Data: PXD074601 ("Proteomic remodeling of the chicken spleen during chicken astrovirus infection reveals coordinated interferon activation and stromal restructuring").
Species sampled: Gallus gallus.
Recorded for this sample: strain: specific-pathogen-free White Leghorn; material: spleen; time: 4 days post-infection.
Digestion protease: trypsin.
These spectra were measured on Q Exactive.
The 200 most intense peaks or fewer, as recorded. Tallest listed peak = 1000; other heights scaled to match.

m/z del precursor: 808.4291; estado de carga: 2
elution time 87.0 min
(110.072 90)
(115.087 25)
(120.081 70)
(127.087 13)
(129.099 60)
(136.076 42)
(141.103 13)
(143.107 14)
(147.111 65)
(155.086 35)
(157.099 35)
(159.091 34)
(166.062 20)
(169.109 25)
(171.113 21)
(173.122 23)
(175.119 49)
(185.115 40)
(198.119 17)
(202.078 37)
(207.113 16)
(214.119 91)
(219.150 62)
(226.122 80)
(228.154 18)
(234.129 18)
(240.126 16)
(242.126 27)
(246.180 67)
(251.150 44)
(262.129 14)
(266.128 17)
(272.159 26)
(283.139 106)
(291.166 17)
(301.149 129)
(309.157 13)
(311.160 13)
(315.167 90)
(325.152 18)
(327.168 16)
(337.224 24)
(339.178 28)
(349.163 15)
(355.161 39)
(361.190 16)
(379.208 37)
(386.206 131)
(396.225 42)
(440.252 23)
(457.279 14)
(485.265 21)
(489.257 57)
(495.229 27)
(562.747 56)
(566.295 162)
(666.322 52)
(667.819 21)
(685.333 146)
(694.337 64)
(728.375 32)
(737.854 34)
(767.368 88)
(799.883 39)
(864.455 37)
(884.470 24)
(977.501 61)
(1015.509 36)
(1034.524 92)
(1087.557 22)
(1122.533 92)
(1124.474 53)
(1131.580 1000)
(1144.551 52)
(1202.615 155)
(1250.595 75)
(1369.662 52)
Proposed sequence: VNSLAPGPITGTEGFR
Conf.: 0.99
PTMs: none
Calculated mass: 1614.8366 Da
Explained intensity: 54%
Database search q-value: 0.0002
Protein: Peroxisomal 2,4-dienoyl-CoA reductase [(3E)-enoyl-CoA-producing] (DECR2, F1NG68)
Protein positions: 259-274
Protein's organism: Gallus gallus
Precursor neutral mass: 1614.844 Da
Ions assigned:
  120.081 imm F
  175.119 y1
  214.119 b2
  272.159 SLA internal
  283.139 b3-H2O
  301.149 b3
  315.167 NSL internal
  379.208 y3
  386.206 NSLA internal
  396.225 b4-H2O
  457.279 a5
  485.265 b5
  489.257 y9++
  566.295 y11++
  666.322 y6
  767.368 y7
  977.501 y9
  1034.524 y10
  1131.580 y11
  1202.615 y12